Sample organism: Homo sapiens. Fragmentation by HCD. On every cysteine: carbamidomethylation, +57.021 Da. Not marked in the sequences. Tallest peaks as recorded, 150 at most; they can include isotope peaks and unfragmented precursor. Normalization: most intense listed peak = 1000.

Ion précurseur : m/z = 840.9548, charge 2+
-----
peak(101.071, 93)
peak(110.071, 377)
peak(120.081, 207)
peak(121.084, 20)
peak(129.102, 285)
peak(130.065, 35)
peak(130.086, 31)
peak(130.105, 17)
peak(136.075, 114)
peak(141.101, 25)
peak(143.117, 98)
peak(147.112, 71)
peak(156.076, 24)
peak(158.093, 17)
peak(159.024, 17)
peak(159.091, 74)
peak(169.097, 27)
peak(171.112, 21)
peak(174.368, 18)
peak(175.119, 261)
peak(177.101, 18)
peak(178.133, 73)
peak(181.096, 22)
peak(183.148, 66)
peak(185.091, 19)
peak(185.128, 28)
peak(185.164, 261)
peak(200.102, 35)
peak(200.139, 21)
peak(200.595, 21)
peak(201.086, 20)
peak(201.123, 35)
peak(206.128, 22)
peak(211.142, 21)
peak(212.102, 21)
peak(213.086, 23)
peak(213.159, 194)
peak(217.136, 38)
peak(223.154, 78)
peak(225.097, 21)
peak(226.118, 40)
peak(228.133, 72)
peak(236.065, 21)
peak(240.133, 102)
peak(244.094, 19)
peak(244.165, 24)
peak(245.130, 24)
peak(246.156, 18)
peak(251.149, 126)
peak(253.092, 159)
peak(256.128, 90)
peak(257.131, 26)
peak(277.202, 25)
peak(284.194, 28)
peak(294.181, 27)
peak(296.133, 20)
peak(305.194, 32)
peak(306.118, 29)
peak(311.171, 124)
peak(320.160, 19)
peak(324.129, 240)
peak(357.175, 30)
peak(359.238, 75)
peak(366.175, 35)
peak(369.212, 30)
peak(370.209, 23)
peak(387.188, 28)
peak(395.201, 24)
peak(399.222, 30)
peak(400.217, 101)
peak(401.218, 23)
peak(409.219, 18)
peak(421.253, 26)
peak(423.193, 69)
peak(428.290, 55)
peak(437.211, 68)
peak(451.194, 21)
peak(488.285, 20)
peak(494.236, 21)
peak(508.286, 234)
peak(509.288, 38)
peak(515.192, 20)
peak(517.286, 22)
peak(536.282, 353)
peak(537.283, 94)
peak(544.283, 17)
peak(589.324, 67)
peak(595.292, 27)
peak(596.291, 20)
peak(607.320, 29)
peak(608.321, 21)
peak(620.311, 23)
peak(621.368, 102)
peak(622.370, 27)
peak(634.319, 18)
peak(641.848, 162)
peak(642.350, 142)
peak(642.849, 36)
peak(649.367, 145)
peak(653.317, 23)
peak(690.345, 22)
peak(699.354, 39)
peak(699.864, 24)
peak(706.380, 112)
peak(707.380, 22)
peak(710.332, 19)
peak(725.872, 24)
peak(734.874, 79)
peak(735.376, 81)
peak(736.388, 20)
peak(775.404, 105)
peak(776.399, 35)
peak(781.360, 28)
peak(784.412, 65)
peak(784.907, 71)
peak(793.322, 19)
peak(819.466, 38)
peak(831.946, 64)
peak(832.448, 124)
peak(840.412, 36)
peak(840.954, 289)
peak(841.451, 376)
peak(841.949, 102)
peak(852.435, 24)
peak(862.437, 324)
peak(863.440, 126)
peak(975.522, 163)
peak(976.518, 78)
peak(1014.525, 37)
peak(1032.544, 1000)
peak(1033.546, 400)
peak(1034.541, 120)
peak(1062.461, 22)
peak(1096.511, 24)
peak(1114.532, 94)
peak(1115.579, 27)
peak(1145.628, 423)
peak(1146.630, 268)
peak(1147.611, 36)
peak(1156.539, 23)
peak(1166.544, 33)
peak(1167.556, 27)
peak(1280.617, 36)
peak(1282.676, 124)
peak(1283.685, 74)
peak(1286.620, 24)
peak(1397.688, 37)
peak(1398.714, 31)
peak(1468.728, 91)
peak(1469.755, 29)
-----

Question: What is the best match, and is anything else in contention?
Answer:
1) IVADHLGLSWTELAR - 0.99

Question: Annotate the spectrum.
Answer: 110.071 (Imm-H); 143.117 (internal VA-CO); 158.093 (y1-NH3); 159.091 (Imm-W); 171.112 (internal VA); 175.119 (y1); 185.128 (internal LA); 185.164 (a2); 201.123 (internal LS); 213.159 (b2); 223.154 (internal HL-CO); 225.097 (internal DH-CO); 246.156 (y2); 251.149 (internal HL); 253.092 (internal DH); 284.194 (b3); 324.129 (internal ADH); 359.238 (y3); 366.175 (internal DHL); 399.222 (b4); 421.253 (internal HLGL); 423.193 (internal VADH); 437.211 (internal ADHL); 488.285 (y4); 508.286 (a5); 509.288 (a5 M+1); 536.282 (b5); 537.283 (b5 M+1); 589.324 (y5); 621.368 (a6); 622.370 (a6 M+1); 641.848 (y11²⁺); 642.350 (y11²⁺ M+1); 642.849 (y11²⁺ M+2); 649.367 (b6); 690.345 (y12-H2O²⁺); 699.354 (y12²⁺); 706.380 (b7); 707.380 (b7 M+1); 725.872 (y13-H2O²⁺); 734.874 (y13²⁺); 735.376 (y13²⁺ M+1); 775.404 (y6); 784.412 (y14²⁺); 784.907 (y14²⁺ M+1); 819.466 (b8); 831.946 (precursor-H2O²⁺); 832.448 (precursor-NH3²⁺); 840.954 (precursor²⁺); 841.451 (precursor²⁺ M+1); 841.949 (precursor²⁺ M+2); 862.437 (y7); 863.440 (y7 M+1); 975.522 (y8); 976.518 (y8 M+1); 1014.525 (y9-H2O); 1032.544 (y9); 1033.546 (y9 M+1); 1034.541 (y9 M+2); 1145.628 (y10); 1146.630 (y10 M+1); 1282.676 (y11); 1283.685 (y11 M+1); 1397.688 (y12); 1468.728 (y13)

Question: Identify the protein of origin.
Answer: Ankyrin-3 (ANK3, Q12955), residues 4096 to 4110.

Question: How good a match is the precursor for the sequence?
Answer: The calculated m/z is 840.9570, so the error is -2.7 ppm.